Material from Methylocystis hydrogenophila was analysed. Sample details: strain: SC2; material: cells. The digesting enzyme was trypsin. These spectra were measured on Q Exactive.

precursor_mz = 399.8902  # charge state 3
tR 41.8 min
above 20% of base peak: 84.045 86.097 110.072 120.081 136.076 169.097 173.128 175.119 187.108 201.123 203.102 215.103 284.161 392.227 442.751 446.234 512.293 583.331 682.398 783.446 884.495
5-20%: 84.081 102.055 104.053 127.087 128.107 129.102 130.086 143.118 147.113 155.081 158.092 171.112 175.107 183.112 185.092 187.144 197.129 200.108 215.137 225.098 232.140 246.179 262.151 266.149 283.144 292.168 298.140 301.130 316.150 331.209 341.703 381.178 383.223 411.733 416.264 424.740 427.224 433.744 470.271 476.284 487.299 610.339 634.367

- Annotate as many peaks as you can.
  175.119 = y1; 262.151 = y2; 200.108 = y3++; 512.293 = y4; 583.331 = y5; 292.168 = y5++; 682.398 = y6; 341.703 = y6++; 783.446 = y7; 392.227 = y7++; 884.495 = y8; 442.751 = y8++; 215.103 = b2; 158.092 = y1-NH3; 383.223 = y7-H2O++; 433.744 = y8-H2O++; 187.108 = a2; 143.118 = int. VA-CO; 171.112 = int. VA; 173.128 = int. VT-CO; 175.107 = int. TT-CO; 183.112 = int. VT-H2O; 185.092 = int. TT-H2O; 201.123 = int. VT; 203.102 = int. TT; 225.098 = int. HS; 298.140 = int. DVT-H2O; 316.150 = int. DVT; 86.097 = L/I immonium; 110.072 = H immonium

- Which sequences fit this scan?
  VDVTTVALHSR
How sure: 99%
Not ruled out: nothing close